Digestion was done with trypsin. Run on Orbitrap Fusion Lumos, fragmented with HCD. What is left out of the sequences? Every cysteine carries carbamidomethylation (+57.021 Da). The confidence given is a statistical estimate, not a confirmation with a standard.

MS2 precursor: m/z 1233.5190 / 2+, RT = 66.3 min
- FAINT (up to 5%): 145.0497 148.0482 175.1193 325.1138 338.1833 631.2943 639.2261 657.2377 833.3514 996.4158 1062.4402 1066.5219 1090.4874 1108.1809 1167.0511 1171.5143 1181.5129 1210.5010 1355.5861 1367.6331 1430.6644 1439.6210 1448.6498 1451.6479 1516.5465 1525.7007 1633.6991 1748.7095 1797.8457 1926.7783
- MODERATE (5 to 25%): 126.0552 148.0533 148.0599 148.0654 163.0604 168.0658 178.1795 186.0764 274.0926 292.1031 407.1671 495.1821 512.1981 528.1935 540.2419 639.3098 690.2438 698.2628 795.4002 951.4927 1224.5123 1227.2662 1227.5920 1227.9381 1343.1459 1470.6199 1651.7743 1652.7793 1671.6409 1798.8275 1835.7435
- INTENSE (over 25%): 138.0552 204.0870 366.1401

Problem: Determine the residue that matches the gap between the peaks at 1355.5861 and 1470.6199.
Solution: The residue matching the gap of 115.0338 is aspartate (D), residue mass 115.0269.

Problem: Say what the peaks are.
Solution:
- 175.1193: y(1) +R
- 338.1833: y(2) +Y
- 540.2419: y(4) +SD
- 639.3098: y(5) +V
- 795.4002: y(7) +GV
- 951.4927: y(9) +GV
- 1066.5219: y(10) +D
- 1355.5861: y(12) +CE
- 1470.6199: y(13) +D
- 1748.7095: y(15) +DY
- 1835.7435: y(16) +S
- 631.2943: b(6)
- 833.3514: b(8) +SD
- 996.4158: b(9) +Y
- 1671.6409: b(15)
- 1926.7783: b(18) +GVV
- 1224.5123: precursor-H2O 2+

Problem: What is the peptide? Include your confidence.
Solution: ISDSEVSDYDCEDGVGVVSDYR (0.99)

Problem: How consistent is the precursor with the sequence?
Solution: Since the calculated m/z is 1233.5161, the error works out to +2.4 ppm.

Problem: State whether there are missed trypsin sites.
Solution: No site was missed.

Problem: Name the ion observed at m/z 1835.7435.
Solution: That's y(16) at m/z 1835.7435, in other words the last 16 residues (SDYDCEDGVGVVSDYR), charge 1+.